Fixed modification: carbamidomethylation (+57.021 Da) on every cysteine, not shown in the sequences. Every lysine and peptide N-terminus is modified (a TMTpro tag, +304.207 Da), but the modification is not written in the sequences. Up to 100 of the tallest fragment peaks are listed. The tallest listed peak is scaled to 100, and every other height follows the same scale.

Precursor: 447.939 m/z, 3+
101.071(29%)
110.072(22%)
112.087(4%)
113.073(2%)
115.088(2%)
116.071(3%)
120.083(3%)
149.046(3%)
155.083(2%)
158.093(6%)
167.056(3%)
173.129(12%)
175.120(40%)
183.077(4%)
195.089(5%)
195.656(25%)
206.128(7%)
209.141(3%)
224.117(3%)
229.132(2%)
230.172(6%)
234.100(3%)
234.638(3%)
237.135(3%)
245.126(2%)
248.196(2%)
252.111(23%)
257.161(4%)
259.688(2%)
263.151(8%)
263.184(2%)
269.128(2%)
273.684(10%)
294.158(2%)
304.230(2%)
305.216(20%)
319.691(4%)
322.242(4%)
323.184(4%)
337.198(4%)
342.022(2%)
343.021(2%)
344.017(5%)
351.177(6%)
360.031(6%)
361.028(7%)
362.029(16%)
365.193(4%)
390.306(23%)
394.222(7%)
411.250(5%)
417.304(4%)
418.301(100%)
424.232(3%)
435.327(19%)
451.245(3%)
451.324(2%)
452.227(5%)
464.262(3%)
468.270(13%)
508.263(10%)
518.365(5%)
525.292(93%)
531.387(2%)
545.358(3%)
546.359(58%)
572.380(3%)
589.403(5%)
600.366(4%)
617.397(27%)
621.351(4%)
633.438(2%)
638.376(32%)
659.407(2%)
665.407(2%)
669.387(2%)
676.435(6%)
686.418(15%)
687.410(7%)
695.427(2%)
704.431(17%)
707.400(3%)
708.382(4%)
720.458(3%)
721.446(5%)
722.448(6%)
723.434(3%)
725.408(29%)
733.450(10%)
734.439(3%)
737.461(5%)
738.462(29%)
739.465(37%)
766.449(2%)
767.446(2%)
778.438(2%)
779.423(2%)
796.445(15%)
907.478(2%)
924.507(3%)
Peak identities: 175.120 y1 +R, 411.250 y3 +HV, 206.128 y3²⁺, 468.270 y4 +G, 234.638 y4²⁺, 525.292 y5 +G, 263.151 y5²⁺, 638.376 y6 +L, 319.691 y6²⁺, 725.408 y7 +S, 796.445 y8 +A, 924.507 y9 +Q, 418.301 b1 +I, 546.359 b2 +Q, 617.397 b3 +A, 704.431 b4 +S, 158.093 y1-NH3, 257.161 y2-NH3, 394.222 y3-NH3, 451.245 y4-NH3, 508.263 y5-NH3, 621.351 y6-NH3, 707.400 y7-H2O, 708.382 y7-NH3, 778.438 y8-H2O, 779.423 y8-NH3, 907.478 y9-NH3, 600.366 b3-NH3, 686.418 b4-H2O, 390.306 a1, 518.365 a2, 589.403 a3, 676.435 a4, 195.089 int GH, 209.141 int HV-CO, 237.135 int HV, 252.111 int GGH, 294.158 int GHV, 351.177 int GGHV, 365.193 int LGGH, 101.071 Q immonium, 110.072 H immonium, 112.087 R-NH3 immonium, 305.216 tag ion
Top hit: IQASLGGHVR, probability 99%
Formula: C52[13C]7H101N17[15N]2O16
Bond coverage: 8 of 9
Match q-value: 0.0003
From protein: Long-chain-fatty-acid--CoA ligase 6 (Acsl6, Q91WC3)
Location: 420-429

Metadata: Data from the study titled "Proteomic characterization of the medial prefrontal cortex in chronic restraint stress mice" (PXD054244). Source organism: Mus musculus. Sample conditions: material: medial prefrontal cortex. The peptides come from proteins digested with trypsin. The measurements were made on Orbitrap Fusion Lumos.